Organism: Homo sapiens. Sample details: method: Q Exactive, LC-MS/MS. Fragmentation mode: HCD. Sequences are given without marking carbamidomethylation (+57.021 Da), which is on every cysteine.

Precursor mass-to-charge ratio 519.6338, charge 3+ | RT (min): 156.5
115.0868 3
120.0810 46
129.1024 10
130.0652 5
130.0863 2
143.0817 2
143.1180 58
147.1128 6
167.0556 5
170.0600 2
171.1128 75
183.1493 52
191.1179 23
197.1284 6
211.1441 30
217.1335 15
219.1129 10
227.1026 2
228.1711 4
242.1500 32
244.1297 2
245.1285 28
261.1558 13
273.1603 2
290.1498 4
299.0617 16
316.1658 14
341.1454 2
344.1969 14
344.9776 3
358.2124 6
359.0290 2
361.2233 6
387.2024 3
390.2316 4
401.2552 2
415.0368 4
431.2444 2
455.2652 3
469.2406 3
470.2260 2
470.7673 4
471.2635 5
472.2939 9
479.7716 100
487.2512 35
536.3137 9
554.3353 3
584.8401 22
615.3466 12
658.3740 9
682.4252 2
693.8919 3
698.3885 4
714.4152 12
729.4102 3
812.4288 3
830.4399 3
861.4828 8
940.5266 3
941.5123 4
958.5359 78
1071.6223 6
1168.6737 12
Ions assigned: y1 = 147.1128; y2 = 261.1558; y4 = 487.2512; y4++ = 244.1297; y5 = 615.3466; y6 = 714.4152; y7 = 861.4828; y7++ = 431.2444; y8 = 958.5359; y8++ = 479.7716; y9 = 1071.6223; y9++ = 536.3137; y10 = 1168.6737; y10++ = 584.8401; y11++ = 658.3740; y12++ = 693.8919; y13++ = 729.4102; b2 = 171.1128; b3 = 242.1500; y1-H2O = 129.1024; y1-NH3 = 130.0863; y4-H2O = 469.2406; y4-NH3 = 470.2260; y8-H2O = 940.5266; y8-NH3 = 941.5123; y8-H2O++ = 470.7673; y8-NH3++ = 471.2635; a2 = 143.1180; internal AA-CO = 115.0868; internal AA = 143.0817; internal PL-CO = 183.1493; internal AF-CO = 191.1179; internal PL = 211.1441; internal FP-CO = 217.1335; internal AF = 219.1129; internal PE = 227.1026; internal VK = 228.1711; internal FP = 245.1285; internal AAF = 290.1498; internal AFP = 316.1658; internal PEN = 341.1454; internal PFV = 344.1969; internal FPL = 358.2124; internal AAFP = 387.2024; internal FPLP = 455.2652; internal PFVK = 472.2939; internal PLPFV = 554.3353; internal PLPFVK = 682.4252; internal PFVKPE = 698.3885; Imm-F = 120.0810
Peptide call: VAAFPLPFVKPENK
Probability: 0.99
Modifications: none
Chemical formula: C76H117N17O18
Precursor mass error: +2.1 ppm
Intensity explained: 93%
Protein's organism: Homo sapiens
Observed mass: 1555.880 Da
Residues the ladder does not order: P11-E12